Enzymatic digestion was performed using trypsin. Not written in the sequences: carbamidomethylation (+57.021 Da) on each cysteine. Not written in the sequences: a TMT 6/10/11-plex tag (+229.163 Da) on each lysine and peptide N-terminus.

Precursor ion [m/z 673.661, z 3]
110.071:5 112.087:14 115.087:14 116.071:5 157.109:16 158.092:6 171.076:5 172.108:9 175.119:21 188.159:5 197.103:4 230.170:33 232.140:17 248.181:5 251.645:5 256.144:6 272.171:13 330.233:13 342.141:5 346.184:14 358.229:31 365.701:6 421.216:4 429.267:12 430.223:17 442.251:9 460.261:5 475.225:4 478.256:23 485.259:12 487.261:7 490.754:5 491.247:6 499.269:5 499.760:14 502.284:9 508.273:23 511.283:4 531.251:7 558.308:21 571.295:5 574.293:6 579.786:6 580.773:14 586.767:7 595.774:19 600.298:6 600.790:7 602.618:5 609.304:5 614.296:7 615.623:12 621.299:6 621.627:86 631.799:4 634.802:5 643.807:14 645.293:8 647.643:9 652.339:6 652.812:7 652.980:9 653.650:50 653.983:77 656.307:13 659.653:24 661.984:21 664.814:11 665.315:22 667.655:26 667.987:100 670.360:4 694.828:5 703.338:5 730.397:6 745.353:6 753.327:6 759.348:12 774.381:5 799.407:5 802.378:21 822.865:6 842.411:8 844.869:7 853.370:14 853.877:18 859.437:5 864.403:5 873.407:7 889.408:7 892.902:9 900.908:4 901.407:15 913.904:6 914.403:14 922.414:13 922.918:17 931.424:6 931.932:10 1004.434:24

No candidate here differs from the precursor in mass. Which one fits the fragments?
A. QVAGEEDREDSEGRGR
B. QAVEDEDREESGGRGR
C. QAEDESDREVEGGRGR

C.

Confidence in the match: 99%
Peak annotations:
112.09 → immonium R-NH3
157.11 → y1-H2O
158.09 → y1-NH3
175.12 → y1
230.17 → cleaved tag
232.14 → y2
251.65 → y5^2
330.23 → a1
358.23 → b1
365.70 → y7^2
421.22 → y8-H2O^2
429.27 → b2
430.22 → y8^2
485.26 → y5-NH3
499.27 → y9-H2O^2
499.76 → y9-NH3^2
502.28 → y5
508.27 → y9^2
558.31 → b3
580.77 → b8^2
600.30 → y11-H2O^2
600.79 → y11-NH3^2
609.30 → y11^2
614.30 → y6-NH3
645.29 → b9^2
656.31 → b4-NH3
664.81 → y12-H2O^2
665.32 → y12-NH3^2
667.66 → precursor-H2O^3
667.99 → precursor-NH3^3
694.83 → b10^2
730.40 → y7
759.35 → b11^2
774.38 → a5
802.38 → b5
822.87 → y15-NH3^2
842.41 → y8-NH3
859.44 → y8
889.41 → b6
1004.43 → b7